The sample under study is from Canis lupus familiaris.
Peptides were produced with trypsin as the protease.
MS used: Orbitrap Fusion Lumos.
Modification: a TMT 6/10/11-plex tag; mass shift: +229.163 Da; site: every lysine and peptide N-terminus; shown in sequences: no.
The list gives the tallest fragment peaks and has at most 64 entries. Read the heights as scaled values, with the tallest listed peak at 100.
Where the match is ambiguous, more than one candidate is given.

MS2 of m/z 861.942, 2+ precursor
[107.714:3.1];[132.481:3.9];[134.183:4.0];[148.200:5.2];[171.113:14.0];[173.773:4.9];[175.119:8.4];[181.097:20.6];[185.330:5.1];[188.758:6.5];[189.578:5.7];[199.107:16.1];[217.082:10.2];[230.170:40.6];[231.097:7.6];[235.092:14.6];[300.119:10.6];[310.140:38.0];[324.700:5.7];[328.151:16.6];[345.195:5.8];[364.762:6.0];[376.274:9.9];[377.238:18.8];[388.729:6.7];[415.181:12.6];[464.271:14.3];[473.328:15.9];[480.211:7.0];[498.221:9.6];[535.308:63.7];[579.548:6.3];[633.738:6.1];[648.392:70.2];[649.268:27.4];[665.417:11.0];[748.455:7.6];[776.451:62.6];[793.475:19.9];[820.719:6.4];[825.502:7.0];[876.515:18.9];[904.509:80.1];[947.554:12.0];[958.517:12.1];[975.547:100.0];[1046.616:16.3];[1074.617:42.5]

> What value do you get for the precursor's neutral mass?
1721.869 Da, where the mass equals 2 times (m/z − 1.00728).

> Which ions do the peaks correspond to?
171.113	int(AV)
181.097	int(PT-H2O)
199.107	int(PT)
217.082	y2-H2O
230.170	whole tag
231.097	int(TE)
235.092	y2
310.140	int(PTE-H2O)
328.151	int(PTE)
377.238	b1
415.181	int(PTES)
464.271	b2
535.308	b3
648.392	b4
649.268	y6
748.455	a5
776.451	b5
876.515	a6
904.509	b6
947.554	a7
958.517	b7-NH3
975.547	b7
1046.616	a8
1074.617	b8

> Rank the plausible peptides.
- FSALQQAVPTESTD, probability 0.99

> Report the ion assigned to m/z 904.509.
Assignment for m/z 904.509: b6, i.e. the first 6 residues (FSALQQ), charge 1+.

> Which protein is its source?
Eukaryotic translation initiation factor 4 gamma 1 (EIF4G1, A0A8C0TV87), residues 1133 to 1146.

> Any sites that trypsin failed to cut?
None.